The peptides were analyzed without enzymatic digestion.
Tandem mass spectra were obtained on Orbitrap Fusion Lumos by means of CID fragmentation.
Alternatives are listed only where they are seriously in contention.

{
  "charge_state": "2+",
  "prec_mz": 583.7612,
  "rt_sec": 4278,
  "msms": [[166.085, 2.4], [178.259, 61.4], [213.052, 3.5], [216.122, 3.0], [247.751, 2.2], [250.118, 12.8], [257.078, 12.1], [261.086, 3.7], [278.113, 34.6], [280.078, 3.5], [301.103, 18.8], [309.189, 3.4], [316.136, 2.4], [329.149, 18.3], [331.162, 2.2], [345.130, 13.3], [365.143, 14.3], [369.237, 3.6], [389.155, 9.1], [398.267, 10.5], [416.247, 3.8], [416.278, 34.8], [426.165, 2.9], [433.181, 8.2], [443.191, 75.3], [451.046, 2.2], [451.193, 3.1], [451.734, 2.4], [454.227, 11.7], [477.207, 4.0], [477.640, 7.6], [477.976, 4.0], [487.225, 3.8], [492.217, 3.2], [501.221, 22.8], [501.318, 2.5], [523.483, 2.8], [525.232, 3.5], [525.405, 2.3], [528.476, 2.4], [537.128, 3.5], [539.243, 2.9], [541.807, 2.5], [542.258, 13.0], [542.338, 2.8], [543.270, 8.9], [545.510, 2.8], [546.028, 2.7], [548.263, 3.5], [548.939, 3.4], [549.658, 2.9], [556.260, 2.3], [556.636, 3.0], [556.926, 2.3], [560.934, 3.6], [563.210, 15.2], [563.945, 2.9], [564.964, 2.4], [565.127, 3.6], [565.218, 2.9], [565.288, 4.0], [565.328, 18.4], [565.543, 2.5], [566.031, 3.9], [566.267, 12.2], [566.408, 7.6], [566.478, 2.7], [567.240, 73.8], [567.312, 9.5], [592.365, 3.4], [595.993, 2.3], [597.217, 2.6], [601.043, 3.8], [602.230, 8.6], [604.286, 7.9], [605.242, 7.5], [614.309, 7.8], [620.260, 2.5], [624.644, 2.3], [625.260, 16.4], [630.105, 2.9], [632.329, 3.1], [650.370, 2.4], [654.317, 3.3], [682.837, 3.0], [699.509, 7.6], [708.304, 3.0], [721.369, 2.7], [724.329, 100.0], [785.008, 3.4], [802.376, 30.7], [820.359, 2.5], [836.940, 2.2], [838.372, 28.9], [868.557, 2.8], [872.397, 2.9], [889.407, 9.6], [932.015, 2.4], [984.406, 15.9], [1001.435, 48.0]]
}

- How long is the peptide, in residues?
  9 amino acid residues.

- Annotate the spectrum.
  - 166.085: y(1)
- 329.149: y(2)
- 443.191: y(3)
- 542.258: y(4)
- 802.376: y(6)
- 889.407: y(7)
- 278.113: b(2)
- 365.143: b(3)
- 625.260: b(5)
- 724.329: b(6)
- 838.372: b(7)
- 1001.435: b(8)
- 426.165: y(3)-NH3
- 525.232: y(4)-NH3
- 261.086: b(2)-NH3
- 820.359: b(7)-H2O
- 984.406: b(8)-NH3
- 250.118: a(2)

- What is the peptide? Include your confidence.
  NYSPYVNYF
P(correct): 0.99
Next best: -